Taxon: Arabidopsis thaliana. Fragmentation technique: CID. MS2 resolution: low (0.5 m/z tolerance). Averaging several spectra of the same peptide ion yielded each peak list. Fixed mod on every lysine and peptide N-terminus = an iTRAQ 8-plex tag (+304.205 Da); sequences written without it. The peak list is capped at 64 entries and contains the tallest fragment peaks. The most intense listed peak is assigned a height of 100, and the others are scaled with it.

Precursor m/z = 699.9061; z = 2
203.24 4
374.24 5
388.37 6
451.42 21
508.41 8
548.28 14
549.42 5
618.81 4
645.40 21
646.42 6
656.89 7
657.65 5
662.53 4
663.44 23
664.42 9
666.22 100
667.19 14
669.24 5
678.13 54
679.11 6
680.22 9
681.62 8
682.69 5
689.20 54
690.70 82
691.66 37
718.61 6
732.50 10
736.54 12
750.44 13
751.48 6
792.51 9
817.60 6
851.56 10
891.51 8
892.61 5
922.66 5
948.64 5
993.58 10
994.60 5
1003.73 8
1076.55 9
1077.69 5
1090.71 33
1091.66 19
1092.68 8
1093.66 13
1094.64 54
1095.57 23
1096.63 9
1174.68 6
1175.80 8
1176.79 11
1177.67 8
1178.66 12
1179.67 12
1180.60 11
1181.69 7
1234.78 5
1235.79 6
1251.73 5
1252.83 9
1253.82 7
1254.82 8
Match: TAADEVGK, probability 0.99
PTMs: only the fixed ones
Formula: C46[13C]14H103N15[15N]2O20
Explained intensity: 28%
Bonds covered: 7 of 7
Organism: Arabidopsis thaliana
Order not shown by the fragments: none
Interpreted peaks:
y1: 451.42
y2: 508.41
b3: 548.28
b3 iso1: 549.42
b4-H2O: 645.40
b4: 663.44
b4 iso1: 664.42
parent-H2O²⁺: 690.70
y4-H2O: 718.61
y4: 736.54
b5: 792.51
y5: 851.56
b6: 891.51
b6 iso1: 892.61
y6: 922.66
b7: 948.64
y7: 993.58
y7 iso1: 994.60